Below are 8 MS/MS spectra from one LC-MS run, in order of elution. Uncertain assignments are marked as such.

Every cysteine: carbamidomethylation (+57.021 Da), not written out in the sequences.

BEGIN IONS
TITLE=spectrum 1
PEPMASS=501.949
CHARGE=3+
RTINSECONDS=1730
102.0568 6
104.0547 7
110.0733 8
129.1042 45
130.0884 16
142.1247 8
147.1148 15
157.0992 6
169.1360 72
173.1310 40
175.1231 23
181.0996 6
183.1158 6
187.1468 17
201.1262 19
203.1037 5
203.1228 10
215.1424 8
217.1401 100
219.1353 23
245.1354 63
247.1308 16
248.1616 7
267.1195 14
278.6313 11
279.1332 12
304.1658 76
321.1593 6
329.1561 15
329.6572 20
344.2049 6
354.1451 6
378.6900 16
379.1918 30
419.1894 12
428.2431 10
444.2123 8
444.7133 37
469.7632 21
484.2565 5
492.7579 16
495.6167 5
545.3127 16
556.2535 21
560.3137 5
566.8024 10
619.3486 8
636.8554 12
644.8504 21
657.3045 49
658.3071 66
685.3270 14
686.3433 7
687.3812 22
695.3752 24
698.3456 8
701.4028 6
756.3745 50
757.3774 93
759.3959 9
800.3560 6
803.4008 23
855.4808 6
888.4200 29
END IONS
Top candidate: ITGVGEADKDELKK via the M+1 peak
Reliability: 80%
Other possibilities: other, probability 20%
Peak identities:
imm E	102.0568
y1-H2O	129.1042
y1-NH3	130.0884
y1	147.1148
a2	187.1468
b2	215.1424
y10^2+	566.8024
y12^2+	644.8504
y13^2+	695.3752

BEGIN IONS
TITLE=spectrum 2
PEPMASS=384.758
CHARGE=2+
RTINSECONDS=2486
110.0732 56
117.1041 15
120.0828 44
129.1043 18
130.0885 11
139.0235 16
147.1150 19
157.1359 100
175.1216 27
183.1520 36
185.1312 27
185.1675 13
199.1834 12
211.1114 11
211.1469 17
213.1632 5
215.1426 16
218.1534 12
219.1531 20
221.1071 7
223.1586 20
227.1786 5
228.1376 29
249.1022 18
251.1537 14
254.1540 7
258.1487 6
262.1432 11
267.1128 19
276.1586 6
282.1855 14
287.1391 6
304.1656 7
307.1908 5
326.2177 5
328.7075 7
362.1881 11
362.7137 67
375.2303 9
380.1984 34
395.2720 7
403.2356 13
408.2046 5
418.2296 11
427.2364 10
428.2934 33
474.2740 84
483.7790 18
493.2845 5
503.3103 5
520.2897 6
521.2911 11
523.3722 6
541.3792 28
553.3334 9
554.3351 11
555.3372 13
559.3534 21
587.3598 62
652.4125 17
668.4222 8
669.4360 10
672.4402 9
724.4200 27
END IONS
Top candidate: VQLPLAK
Reliability: 85%
Other possibilities: other, probability 15%
Peak identities:
y1-H2O	129.1043
y1-NH3	130.0885
y1	147.1150
b2-NH3	211.1114
y2	218.1534
b2	228.1376
y4	428.2934
y5	541.3792
y6-NH3	652.4125
y6	669.4360

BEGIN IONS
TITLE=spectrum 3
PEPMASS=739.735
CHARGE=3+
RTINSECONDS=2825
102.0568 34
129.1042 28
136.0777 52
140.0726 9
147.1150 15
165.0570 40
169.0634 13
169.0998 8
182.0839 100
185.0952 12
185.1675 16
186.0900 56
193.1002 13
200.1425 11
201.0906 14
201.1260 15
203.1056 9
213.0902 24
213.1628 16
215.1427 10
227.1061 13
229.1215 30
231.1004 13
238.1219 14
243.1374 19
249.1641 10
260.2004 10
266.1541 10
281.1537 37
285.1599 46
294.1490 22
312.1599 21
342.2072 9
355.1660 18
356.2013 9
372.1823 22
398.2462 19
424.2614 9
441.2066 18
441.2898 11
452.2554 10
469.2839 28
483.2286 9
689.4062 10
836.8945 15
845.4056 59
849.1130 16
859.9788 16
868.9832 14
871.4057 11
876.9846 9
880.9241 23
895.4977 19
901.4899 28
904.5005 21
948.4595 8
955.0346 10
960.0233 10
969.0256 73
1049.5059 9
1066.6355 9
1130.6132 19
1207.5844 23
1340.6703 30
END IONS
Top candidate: GQVLAKPGTITPHTSFTAEVY
Reliability: 90%
Other possibilities: none in contention
Peak identities:
imm E	102.0568
imm Y	136.0777
b2-NH3	169.0634
y1	182.0839
b2	186.0900
y2	281.1537
b3	285.1599
b4	398.2462
a5	441.2898
b5-NH3	452.2554
b5	469.2839
b17-H2O^2+	859.9788
b17^2+	868.9832
b18-H2O^2+	895.4977
b18^2+	904.5005
b19-H2O^2+	960.0233
b19^2+	969.0256
b11	1066.6355

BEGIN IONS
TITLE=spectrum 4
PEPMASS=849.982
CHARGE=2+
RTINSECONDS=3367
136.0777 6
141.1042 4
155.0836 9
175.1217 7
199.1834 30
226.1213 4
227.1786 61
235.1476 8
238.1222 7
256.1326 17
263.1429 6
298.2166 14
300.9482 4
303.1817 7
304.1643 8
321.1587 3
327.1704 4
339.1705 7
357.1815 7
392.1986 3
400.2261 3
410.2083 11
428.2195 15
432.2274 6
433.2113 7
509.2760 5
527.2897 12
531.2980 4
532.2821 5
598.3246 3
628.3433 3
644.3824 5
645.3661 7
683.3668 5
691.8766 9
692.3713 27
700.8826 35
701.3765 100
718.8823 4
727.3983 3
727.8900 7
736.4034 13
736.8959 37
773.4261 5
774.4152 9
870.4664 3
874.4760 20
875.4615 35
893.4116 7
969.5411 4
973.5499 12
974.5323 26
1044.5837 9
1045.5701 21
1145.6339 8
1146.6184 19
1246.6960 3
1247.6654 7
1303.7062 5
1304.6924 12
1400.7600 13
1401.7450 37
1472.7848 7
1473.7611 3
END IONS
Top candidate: LLAPGTTAVTELVEQ[+0.9840]R
Reliability: 85%
Other possibilities: other, probability 15%
Peak identities:
int(PG)	155.0836
y1	175.1217
a2	199.1834
int(APG)	226.1213
b2	227.1786
int(PGT-H2O)	238.1222
int(PGT)	256.1326
b3	298.2166
y2	304.1643
int(APGT)	327.1704
int(PGTT)	357.1815
int(PGTTA)	428.2195
y3	433.2113
int(PGTTAV)	527.2897
y4	532.2821
y5-NH3	628.3433
y5	645.3661
y13-H2O^2+	692.3713
y13^2+	701.3765
y14-H2O^2+	727.8900
y14^2+	736.8959
y6	774.4152
y7	875.4615
y8	974.5323
y9	1045.5701
y10	1146.6184
y11	1247.6654
y12	1304.6924
y13	1401.7450
y14	1472.7848

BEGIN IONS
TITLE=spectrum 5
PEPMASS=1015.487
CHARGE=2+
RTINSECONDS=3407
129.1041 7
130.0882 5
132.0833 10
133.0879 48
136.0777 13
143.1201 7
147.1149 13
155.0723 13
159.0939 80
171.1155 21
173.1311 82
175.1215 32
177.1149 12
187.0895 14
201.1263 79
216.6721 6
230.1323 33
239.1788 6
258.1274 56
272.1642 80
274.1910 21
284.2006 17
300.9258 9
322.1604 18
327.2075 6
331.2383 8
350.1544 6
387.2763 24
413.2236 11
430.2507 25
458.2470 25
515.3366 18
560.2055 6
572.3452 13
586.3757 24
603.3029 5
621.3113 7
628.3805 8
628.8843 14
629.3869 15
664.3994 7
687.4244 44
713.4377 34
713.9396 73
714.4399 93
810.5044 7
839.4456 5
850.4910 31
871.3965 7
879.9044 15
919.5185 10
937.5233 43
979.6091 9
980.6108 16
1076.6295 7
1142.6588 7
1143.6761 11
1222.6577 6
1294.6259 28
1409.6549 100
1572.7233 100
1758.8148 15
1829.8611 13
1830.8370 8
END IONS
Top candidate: TVAWYDN[-17.0265]EMSYTAQLVR
Reliability: 70%
Other possibilities: other, probability 30%
Peak identities:
imm Y	136.0777
int(VA-CO)	143.1201
imm W	159.0939
int(VA)	171.1155
a2	173.1311
y1	175.1215
b2	201.1263
int(AW-CO)	230.1323
int(AW)	258.1274
b3	272.1642
y2	274.1910
int(WY-CO)	322.1604
int(WY)	350.1544
y3	387.2763
a4	430.2507
b4	458.2470
y4	515.3366
y5	586.3757
b5-H2O	603.3029
b5	621.3113
y6	687.4244
y7	850.4910
y14-NH3^2+	871.3965
y14^2+	879.9044
y8-H2O	919.5185
y8	937.5233
y11	1294.6259
y12	1409.6549
y13	1572.7233
y14	1758.8148

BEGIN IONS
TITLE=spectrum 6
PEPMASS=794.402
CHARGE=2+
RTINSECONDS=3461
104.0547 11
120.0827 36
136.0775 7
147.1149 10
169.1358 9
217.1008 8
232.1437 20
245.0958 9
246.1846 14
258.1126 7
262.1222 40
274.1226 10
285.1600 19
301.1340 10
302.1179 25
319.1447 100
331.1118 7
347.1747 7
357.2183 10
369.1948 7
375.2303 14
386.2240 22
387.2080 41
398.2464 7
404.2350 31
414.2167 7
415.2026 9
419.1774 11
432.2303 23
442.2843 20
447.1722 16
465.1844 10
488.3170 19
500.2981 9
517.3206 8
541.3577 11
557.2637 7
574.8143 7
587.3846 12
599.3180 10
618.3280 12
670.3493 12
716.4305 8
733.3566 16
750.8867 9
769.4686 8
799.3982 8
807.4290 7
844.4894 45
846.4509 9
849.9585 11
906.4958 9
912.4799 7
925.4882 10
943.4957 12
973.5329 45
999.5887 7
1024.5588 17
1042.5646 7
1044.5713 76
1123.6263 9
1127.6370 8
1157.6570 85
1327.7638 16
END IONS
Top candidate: unknown

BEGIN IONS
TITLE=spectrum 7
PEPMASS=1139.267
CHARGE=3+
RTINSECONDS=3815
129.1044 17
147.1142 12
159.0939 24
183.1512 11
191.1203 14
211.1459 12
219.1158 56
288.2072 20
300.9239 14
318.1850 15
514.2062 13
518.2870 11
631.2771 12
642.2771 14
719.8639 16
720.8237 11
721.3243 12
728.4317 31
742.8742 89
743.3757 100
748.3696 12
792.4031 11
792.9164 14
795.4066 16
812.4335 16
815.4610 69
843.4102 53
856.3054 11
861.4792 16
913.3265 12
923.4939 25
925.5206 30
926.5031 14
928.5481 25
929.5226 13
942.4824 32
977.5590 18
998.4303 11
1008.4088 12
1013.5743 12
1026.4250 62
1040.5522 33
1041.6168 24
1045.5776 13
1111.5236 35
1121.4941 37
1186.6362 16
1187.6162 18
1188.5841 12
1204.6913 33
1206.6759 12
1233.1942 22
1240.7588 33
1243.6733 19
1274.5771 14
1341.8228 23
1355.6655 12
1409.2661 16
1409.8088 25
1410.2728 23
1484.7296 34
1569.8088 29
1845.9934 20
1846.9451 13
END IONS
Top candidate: AIRDNEIIDWETLPTEGEQYLISPIELEK via the M+1 peak
Reliability: 90%
Other possibilities: none in contention
Peak identities:
y1-H2O	129.1044
y1	147.1142
imm W	159.0939
y4	518.2870
int(PTEGEQ)	642.2771
b12-H2O^2+	719.8639
y6	728.4317
b7-NH3	795.4066
b7	812.4335
y7	815.4610
y16^2+	923.4939
b8	925.5206
y8	928.5481
b9	1040.5522
y9	1041.6168
y10	1204.6913
b11	1355.6655
b13	1569.8088
y16	1845.9934

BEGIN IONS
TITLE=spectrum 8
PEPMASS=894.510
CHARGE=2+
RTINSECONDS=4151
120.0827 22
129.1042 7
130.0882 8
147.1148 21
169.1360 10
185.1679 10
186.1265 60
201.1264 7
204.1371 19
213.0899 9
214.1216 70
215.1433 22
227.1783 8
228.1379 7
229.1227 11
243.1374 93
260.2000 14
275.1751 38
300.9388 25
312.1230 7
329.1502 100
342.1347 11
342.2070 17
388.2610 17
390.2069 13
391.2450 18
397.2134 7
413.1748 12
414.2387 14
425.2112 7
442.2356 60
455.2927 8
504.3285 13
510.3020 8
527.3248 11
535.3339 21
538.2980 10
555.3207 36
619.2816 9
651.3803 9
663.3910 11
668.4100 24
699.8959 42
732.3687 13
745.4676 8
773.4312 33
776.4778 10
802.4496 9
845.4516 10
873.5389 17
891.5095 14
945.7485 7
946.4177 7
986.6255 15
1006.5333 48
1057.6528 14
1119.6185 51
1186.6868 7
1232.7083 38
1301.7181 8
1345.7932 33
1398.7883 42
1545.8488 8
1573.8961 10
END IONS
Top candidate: NVDILLIDDIQFIAGK via the M+1 peak
Reliability: 99%
Other possibilities: none in contention
Peak identities:
imm F	120.0827
y1-H2O	129.1042
y1-NH3	130.0882
y1	147.1148
a2	186.1265
int(DI-CO)	201.1264
y2	204.1371
b2	214.1216
int(IL)	227.1783
int(DI)	229.1227
y3	275.1751
b3-NH3	312.1230
b3	329.1502
int(DIL)	342.2070
y4	388.2610
a4	414.2387
b4-NH3	425.2112
b4	442.2356
int(DILL)	455.2927
a5	527.3248
y5	535.3339
b5-NH3	538.2980
b5	555.3207
b6-NH3	651.3803
y6	663.3910
b6	668.4100
y7	776.4778
y8	891.5095
y9	1006.5333
y10	1119.6185
y11	1232.7083
y12	1345.7932
y14	1573.8961

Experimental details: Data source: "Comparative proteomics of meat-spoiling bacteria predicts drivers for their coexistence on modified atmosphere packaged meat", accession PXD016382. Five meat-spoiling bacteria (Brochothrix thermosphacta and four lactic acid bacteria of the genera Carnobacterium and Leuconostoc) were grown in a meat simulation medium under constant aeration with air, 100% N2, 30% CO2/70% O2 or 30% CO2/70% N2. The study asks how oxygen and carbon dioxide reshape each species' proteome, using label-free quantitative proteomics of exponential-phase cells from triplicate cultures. The sample: material: bacterial cells; medium: meat simulation medium; time: exponential growth phase. Proteolytic enzyme: trypsin. Precursors were fragmented using HCD; instrument: Q Exactive HF-X.